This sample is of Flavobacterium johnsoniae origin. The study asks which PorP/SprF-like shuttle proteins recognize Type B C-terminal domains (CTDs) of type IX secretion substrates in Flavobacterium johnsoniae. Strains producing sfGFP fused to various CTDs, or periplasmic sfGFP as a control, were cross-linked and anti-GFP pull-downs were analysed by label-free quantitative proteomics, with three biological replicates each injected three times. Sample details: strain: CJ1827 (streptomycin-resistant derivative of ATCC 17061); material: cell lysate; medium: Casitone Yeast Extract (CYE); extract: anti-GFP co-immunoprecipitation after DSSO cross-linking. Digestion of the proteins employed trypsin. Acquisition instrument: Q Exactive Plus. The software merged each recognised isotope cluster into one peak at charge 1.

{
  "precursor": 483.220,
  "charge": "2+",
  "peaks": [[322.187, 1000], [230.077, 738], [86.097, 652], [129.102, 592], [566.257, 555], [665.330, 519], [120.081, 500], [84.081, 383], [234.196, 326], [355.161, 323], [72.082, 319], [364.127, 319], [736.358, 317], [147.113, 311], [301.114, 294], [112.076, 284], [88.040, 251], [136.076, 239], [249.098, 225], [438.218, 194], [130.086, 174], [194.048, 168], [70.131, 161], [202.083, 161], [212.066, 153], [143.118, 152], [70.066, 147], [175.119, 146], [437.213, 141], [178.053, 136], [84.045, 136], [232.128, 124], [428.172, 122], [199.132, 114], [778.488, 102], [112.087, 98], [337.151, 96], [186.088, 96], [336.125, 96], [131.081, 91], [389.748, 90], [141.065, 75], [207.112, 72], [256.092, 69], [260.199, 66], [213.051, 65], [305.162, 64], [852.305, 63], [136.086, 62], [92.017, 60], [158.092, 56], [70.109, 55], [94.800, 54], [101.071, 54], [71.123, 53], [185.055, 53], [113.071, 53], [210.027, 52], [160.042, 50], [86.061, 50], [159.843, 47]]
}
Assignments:
y(1) +R: 175.119
y(2) +F: 322.187
y(3) +D: 437.213
y(4) +E: 566.257
y(5) +V: 665.330
y(6) +A: 736.358
b(2) +DN: 230.077
b(3) +A: 301.114
y(1)-NH3: 158.092
y(2)-NH3: 305.162
b(2)-H2O: 212.066
b(2)-NH3: 213.051
a(1): 88.040
a(2): 202.083
int(NA): 186.088
Imm-V: 72.082
Imm-E-H2O: 84.045
Imm-R-NH3: 112.087
Imm-F: 120.081
Sequence: DNAVEDFR - confident, 99%
Formula: C40H60N12O16
Theoretical neutral mass: 964.4250 Da
Bond coverage: 6 of 7
Protein: Nucleoside diphosphate kinase (ndk, A5F9Z6)
Organism: Flavobacterium johnsoniae
Neutral mass: 964.425 Da
Residues the ladder does not order: D1-N2